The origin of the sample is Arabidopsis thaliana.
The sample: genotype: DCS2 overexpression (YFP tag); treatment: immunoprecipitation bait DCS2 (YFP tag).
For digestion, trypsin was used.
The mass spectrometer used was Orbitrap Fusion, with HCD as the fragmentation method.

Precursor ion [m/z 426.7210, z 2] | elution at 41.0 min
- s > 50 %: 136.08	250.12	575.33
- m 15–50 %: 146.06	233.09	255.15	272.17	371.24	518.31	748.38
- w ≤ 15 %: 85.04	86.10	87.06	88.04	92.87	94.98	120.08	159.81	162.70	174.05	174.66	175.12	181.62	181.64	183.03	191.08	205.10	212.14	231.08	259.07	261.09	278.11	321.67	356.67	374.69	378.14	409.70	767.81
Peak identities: 87.06 a1, 120.08 imm F, 136.08 imm Y, 175.12 y1, 205.10 internal-GF, 250.12 a2, 255.15 y2-NH3, 261.09 b2-NH3, 272.17 y2, 278.11 b2, 371.24 y3, 518.31 y4, 575.33 y5
Ranked matches:
* NYGFVPR | high
Modifications: none | Chemical formula: C40H57N11O10 | Calculated mass: 851.4290 Da | Matched intensity: 67% | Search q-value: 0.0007